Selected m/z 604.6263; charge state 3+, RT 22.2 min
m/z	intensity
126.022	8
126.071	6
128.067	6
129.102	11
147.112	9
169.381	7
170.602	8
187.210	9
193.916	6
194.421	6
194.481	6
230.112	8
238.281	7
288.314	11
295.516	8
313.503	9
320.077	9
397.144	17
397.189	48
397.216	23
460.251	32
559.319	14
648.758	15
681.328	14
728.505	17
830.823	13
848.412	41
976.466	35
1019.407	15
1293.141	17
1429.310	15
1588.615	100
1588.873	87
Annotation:
460.251	y4
559.319	y5 +V
848.412	y8 +SDS
976.466	y9 +Q
230.112	b2 +QT
681.328	b6-H2O
Putative IDs:
#1 QTNQLNHQSDSVSPTR (0.90)
Mods: none; Monoisotopic mass: 1810.8558 Da; Error: +0.7 ppm; Matched intensity: 23%; Bonds covered: 5 of 15

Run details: This sample is of Schistosoma mansoni origin. Sample conditions: material: esophageal fragment of adult worm; time: adult, 45 days after mouse infection. Digest: trypsin. What were the spectra measured on? Q Exactive HF.